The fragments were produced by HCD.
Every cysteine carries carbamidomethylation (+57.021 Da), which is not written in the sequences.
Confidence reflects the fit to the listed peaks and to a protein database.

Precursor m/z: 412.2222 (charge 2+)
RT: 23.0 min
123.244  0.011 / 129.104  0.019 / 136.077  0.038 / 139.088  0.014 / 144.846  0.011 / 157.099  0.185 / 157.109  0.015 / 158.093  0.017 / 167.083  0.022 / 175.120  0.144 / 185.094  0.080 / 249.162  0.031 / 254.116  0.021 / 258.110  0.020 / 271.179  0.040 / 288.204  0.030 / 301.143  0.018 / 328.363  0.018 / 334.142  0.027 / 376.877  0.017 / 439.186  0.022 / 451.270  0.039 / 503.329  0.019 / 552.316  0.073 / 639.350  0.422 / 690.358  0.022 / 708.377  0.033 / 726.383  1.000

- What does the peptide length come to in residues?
  Number of residues: 7.

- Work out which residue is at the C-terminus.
  Arginine (R).

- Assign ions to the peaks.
  136.077 -> imm. Y; 157.099 -> a2; 157.109 -> y1-H2O; 158.093 -> y1-NH3; 167.083 -> b2-H2O; 175.120 -> y1; 185.094 -> b2; 254.116 -> b3-H2O; 271.179 -> y2-NH3; 288.204 -> y2; 439.186 -> internal SSTY; 451.270 -> y3; 552.316 -> y4; 639.350 -> y5; 708.377 -> y6-H2O; 726.383 -> y6

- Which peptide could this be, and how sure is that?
  PSSTYIR
Estimated confidence: 0.99

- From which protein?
  Coiled-coil domain-containing protein 85C (CCDC85C, A6NKD9), residues 266 to 272.

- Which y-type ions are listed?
  y1, y2, y3, y4, y5 and y6.

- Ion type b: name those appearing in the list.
  b2.

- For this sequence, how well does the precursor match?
  The calculated value is m/z 412.2191, and the resulting error is +7.6 ppm.